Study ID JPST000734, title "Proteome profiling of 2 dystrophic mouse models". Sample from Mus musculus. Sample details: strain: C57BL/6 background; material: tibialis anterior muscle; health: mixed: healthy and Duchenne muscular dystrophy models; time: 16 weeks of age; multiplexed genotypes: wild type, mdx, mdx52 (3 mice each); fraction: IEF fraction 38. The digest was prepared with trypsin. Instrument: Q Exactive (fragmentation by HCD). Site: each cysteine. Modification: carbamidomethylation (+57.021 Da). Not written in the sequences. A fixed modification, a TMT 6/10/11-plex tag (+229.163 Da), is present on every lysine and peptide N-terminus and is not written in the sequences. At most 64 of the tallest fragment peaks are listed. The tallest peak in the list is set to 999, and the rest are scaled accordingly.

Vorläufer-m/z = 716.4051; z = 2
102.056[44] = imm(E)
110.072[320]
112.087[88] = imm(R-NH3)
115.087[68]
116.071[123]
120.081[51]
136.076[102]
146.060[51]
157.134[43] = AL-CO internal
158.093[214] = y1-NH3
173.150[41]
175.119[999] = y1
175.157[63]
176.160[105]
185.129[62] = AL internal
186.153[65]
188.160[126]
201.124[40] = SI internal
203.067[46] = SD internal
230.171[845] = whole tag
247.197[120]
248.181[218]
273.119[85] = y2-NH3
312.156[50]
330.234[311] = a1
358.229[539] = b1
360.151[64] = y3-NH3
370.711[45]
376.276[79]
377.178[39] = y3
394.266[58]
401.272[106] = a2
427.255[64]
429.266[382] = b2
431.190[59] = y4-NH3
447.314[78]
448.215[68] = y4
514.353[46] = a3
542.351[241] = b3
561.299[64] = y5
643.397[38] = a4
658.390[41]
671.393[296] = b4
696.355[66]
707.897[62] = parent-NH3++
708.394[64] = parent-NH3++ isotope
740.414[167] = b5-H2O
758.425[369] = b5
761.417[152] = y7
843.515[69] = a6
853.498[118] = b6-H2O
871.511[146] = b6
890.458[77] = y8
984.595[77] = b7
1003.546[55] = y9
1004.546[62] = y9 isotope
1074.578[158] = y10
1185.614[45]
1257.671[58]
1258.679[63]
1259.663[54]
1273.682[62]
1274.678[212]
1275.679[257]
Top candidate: QALESILASDR, probability 99%
Molecular formula: C58[13C]4H107N16[15N]O21
Calculated mass: 1430.7932 Da
Matched intensity: 70%
Backbone bonds with an ion: 9 of 10
Neutral mass: 1430.796 Da
Stretches of unproven order: S9-D10